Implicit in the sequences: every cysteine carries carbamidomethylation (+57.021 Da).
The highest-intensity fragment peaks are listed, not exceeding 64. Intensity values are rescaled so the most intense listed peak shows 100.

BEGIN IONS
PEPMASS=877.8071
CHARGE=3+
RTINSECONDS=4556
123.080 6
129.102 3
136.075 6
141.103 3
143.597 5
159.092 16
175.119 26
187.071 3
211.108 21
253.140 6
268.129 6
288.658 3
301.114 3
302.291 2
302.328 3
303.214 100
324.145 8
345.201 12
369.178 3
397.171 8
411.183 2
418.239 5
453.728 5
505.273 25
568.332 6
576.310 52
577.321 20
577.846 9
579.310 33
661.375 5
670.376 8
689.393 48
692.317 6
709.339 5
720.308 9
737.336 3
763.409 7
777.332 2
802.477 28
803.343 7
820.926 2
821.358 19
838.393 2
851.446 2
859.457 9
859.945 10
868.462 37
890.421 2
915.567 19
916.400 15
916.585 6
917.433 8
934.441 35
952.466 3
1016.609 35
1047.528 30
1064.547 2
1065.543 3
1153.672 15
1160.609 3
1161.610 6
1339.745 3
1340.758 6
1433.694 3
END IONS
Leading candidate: GQNLNVEKINGEWFSILLASDKR [90%]
Mods: none
Chemical formula: C117H187N33O36
Intensity explained: 44%
Backbone bonds with an ion: 8 of 22
Source protein: Major urinary protein 4 (Mup4, P11590)
Position in protein: 23-45
Order not fixed by the main ion series: G1-S15
Interpreted peaks: y2-NH3++ = 143.597; immonium W = 159.092; y1 = 175.119; int GE = 187.071; y4++ = 253.140; y5++ = 288.658; int NGE = 301.114; y2 = 303.214; y6++ = 345.201; y3 = 418.239; y4 = 505.273; y5 = 576.310; y6 = 689.393; y7 = 802.477; y8 = 915.567

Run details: Material from Mus musculus was analysed. Urine: 3 kDa filter, urea in-solution trypsin digestion, C18 desalting. Prostate: SDS/deoxycholate homogenization, 30 kDa filter-aided trypsin digestion, SCX and C18 cleanup. NanoLC C18, Q Exactive HF, top-15 DDA HCD, label-free. Conditions of this sample: material: urine; treatment: untreated (before hormone pellet); time: 0 weeks. Protein cleavage by trypsin. Fragmentation by HCD.